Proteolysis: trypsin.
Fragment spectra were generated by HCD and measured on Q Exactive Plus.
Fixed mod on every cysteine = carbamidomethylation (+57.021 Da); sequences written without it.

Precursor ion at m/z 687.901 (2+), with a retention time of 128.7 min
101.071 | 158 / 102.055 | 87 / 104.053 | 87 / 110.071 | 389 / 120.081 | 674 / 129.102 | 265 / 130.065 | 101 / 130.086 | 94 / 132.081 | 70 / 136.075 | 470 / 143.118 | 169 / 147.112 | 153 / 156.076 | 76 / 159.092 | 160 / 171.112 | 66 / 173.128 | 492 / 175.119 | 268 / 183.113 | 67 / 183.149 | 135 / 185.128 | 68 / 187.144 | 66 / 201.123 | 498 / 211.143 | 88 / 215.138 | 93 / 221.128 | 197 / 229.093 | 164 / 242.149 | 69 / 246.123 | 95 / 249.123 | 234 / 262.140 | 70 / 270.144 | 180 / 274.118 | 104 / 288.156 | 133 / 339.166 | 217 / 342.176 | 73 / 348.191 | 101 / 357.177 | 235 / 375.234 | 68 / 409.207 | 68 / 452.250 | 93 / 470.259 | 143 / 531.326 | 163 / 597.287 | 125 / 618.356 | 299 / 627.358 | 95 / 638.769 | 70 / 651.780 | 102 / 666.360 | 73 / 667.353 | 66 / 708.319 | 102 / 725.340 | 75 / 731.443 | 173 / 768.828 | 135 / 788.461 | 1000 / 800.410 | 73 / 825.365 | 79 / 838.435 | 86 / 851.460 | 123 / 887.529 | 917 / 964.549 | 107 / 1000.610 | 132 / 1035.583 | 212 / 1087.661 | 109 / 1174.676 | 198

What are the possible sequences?
SLSSIVGLSGVSLR [99%]

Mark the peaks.
internal-GL-28 143.118, internal-GL 171.112, a2 173.128, y1 175.119, b2-18 183.113, b2 201.123, b3-18 270.144, b3 288.156, b4-18 357.177, y3 375.234, b5-18 470.259, y5 531.326, y6 618.356, y7 731.443, y8 788.461, y9 887.529, y10 1000.610, y12 1174.676
Looks chimeric with: IPPDCTTELNHHAYLFLQSTFDK (4+), giving y1 147.112, b2 211.143, y2 262.140, y3 409.207, y5 597.287, y6 725.340, y7 838.435